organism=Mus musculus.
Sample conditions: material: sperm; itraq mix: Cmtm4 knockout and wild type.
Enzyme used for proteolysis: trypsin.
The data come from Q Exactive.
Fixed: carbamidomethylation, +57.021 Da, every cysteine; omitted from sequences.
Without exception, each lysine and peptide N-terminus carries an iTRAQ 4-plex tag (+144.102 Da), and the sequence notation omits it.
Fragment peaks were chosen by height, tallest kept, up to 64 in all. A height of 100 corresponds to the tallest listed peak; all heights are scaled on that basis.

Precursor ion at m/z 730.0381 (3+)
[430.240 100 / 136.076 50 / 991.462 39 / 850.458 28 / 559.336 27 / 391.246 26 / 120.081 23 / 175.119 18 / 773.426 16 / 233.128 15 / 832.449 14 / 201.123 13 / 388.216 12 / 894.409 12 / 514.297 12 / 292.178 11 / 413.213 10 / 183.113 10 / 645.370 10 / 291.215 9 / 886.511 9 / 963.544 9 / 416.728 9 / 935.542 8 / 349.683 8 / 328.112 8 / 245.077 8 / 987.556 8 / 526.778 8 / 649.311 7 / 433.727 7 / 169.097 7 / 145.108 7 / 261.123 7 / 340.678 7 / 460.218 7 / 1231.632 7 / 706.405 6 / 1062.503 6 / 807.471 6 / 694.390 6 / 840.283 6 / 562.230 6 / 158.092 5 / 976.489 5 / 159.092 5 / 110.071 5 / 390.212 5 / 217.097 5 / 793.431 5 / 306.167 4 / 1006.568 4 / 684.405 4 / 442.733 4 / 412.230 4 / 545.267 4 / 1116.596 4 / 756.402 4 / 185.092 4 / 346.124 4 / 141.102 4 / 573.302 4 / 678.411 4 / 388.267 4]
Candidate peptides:
  FVPAFSGLYAPYWDPSAR, confident
PTMs: only the fixed ones; Formula: C104[13C]3H146N23[15N]O26; Intensity explained: 67%; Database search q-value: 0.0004; Observed mass: 2187.092 Da; Cleavage: one end was not made by the enzyme; Residues whose order the peaks leave open: P3-A4, Y12-W13, P15-A17
Fragment annotation: 120.081 (imm(F)) | 136.076 (imm(Y)) | 141.102 (PA-28 internal) | 145.108 (tag ion) | 158.092 (y1-17) | 159.092 (imm(W)) | 169.097 (PA internal) | 175.119 (y1) | 185.092 (PS internal) | 233.128 (PY-28 internal) | 261.123 (PY internal) | 292.178 (b1) | 391.246 (b2) | 412.230 (y4-18) | 413.213 (y4-17) | 430.240 (y4) | 460.218 (PAFSG internal) | 545.267 (y5) | 559.336 (b4) | 562.230 (PYWD internal) | 573.302 (PAFSGL internal) | 678.411 (a5) | 706.405 (b5) | 793.431 (b6) | 832.449 (b7-18) | 850.458 (b7) | 894.409 (y7) | 935.542 (a8) | 963.544 (b8) | 991.462 (y8) | 1062.503 (y9)